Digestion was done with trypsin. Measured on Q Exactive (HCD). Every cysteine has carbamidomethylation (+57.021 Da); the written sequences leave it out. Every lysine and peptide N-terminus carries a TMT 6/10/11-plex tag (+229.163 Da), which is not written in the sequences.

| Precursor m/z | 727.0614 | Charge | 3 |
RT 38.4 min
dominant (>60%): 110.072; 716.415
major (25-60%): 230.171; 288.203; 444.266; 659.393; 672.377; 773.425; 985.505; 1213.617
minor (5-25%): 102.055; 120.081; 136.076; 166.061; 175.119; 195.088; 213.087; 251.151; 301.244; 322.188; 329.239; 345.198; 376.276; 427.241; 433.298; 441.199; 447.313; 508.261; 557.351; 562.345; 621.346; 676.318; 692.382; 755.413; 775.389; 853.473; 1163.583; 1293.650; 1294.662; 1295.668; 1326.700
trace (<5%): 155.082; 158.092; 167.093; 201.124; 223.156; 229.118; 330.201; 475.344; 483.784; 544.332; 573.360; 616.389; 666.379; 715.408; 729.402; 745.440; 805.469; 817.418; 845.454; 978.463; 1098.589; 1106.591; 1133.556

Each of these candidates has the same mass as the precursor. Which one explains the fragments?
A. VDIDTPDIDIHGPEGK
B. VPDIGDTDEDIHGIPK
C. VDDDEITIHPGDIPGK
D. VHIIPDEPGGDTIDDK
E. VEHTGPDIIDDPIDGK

Choice A (VDIDTPDIDIHGPEGK). The b and y ions that match come to 18 for A, 2 for B, 4 for C, 2 for D and 3 for E.

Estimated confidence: 0.99
Annotation: 102.06 [imm(E)]; 110.07 [imm(H)]; 155.08 [internal GP]; 167.09 [internal HG-CO]; 195.09 [internal HG]; 201.12 [internal DI-CO]; 213.09 [internal PD]; 223.16 [internal IH-CO]; 229.12 [internal DI]; 230.17 [whole tag]; 251.15 [internal IH]; 301.24 [a1+]; 329.24 [b1+]; 330.20 [y4++]; 376.28 [y1+]; 427.24 [y6++]; 433.30 [y2+]; 441.20 [internal PDID]; 444.27 [b2+]; 483.78 [y7++]; 544.33 [y3-H2O+]; 557.35 [b3+]; 562.35 [y3+]; 659.39 [y4+]; 672.38 [b4+]; 716.42 [y5+]; 755.41 [b5-H2O+]; 773.43 [b5+]; 853.47 [y6+]; 985.51 [b7+]; 1098.59 [b8+]; 1213.62 [b9+]; 1326.70 [b10+]